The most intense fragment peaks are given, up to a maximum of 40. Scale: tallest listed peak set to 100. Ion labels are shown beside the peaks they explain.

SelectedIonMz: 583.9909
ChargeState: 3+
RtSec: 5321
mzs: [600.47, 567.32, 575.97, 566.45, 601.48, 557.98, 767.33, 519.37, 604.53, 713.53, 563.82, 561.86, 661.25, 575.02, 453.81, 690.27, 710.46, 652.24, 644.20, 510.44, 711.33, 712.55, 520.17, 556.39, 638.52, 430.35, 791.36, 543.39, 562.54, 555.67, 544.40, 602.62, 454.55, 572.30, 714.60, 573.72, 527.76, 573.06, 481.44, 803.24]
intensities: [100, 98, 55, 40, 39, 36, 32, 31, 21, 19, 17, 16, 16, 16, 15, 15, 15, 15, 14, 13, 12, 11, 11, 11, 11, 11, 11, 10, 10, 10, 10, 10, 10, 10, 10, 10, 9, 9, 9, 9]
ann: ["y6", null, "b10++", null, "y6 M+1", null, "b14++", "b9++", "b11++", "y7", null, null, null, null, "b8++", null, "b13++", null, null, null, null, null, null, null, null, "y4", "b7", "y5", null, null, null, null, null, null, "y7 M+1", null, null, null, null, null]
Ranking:
  TRYSSPVDMLGIVLAK - high
PTMs: none
Explained intensity: 44%
Bond coverage: 8 of 15
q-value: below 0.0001
Source protein: Nebulin (Neb, A0A571BF58)
Protein positions: 3565-3580
Protein's organism: Mus musculus
Precursor neutral mass: 1748.951 Da

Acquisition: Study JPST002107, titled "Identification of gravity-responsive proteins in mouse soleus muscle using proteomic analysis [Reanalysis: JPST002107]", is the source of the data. Organism of origin: Mus musculus. Recorded for this sample: strain: C57BL/6J; material: soleus muscle; treatment: hypergravity. Enzyme used for proteolysis: trypsin. The instrument used was LTQ Orbitrap Elite. Fragment masses are of low resolution, good to about 0.5 m/z.